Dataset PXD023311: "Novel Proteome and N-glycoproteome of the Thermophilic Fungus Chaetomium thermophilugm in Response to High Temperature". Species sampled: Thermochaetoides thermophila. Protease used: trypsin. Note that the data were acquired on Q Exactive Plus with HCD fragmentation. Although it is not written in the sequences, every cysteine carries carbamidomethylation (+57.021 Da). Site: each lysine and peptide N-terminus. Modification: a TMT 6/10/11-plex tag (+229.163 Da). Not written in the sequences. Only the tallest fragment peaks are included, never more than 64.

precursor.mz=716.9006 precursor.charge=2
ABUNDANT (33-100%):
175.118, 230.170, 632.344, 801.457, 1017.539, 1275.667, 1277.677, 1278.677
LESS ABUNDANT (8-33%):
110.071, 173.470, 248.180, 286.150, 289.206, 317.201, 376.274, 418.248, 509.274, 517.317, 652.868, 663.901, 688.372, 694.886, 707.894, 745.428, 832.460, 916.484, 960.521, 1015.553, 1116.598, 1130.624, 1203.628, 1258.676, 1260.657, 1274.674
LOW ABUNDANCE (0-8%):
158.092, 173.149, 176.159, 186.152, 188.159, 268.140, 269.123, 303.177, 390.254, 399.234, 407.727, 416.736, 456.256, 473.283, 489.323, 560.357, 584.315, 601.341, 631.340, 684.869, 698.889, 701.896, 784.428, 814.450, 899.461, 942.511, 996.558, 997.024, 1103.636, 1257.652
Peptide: STVDISQGIQR
ID confidence: 0.99
PTMs: only the fixed ones; Formula: C57[13C]4H106N17[15N]O21; Calculated mass: 1431.7884 Da; Cleavages seen: 10 of 10; Protein match: 60S ribosomal export protein NMD3 (NMD3, G0S488); Measured neutral mass: 1431.787 Da; Order not shown by the fragments: none
Identified fragments: y1-17 at 158.092, y1 at 175.118, intact tag at 230.170, y2-17 at 286.150, a1 at 289.206, y2 at 303.177, b1 at 317.201, a2 at 390.254, y3-17 at 399.234, b2 at 418.248, y4-17 at 456.256, y4 at 473.283, a3 at 489.323, b3 at 517.317, y5-17 at 584.315, y5 at 601.341, b4 at 632.344, y6 at 688.372, prec-18^2+ at 707.894, b5 at 745.428, y7-17 at 784.428, y7 at 801.457, b6-18 at 814.450, b6 at 832.460, y8-17 at 899.461, y8 at 916.484, b7-18 at 942.511, b7 at 960.521, y9 at 1015.553, b8 at 1017.539, y10 at 1116.598, b9 at 1130.624, b10 at 1258.676